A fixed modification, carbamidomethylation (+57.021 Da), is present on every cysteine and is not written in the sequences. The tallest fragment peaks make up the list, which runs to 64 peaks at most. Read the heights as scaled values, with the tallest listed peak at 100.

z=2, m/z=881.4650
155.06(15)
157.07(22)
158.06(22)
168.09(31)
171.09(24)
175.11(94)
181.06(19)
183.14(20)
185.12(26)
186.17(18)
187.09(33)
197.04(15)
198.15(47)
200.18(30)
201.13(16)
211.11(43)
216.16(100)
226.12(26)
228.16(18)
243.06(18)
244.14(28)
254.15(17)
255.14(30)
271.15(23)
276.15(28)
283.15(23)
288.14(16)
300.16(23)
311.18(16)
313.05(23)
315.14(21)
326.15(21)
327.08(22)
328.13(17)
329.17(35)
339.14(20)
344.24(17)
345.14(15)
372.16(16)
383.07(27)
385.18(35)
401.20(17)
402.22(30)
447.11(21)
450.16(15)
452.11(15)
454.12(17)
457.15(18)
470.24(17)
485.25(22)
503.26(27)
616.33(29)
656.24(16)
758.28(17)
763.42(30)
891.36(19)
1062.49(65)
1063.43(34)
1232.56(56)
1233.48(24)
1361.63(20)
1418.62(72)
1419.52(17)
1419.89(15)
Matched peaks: 175.11 is y1, 288.14 is y2, 402.22 is y3, 503.26 is y4, 616.33 is y5, 763.42 is y6, 891.36 is y7, 1062.49 is y9, 1232.56 is y11, 1361.63 is y12, 1418.62 is y13, 216.16 is b3, 344.24 is b4, 401.20 is b5, 157.07 is y1-H2O, 158.06 is y1-NH3, 271.15 is y2-NH3, 385.18 is y3-NH3, 485.25 is y4-H2O, 198.15 is b3-H2O, 326.15 is b4-H2O, 327.08 is b4-NH3, 1063.43 is y9 M+1, 1233.48 is y11 M+1, 1419.52 is y13 M+1
Peptide call: GASKGEGLGNQFLTNIR
Confidence in the match: almost certain
Formula: C75H124N24O25
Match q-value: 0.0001
Protein: Ribosome-binding ATPase YchF (ychF, P0ABU3)
Location: 79-95
Taxon: Escherichia coli

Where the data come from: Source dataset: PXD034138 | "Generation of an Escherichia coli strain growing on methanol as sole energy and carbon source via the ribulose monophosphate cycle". In terms of species, the sample is from Escherichia coli. Conditions of this sample: material: cells. Proteolysis was carried out with trypsin. Recorded on Orbitrap Fusion Lumos. Expect fragment mass errors of up to 0.5 m/z.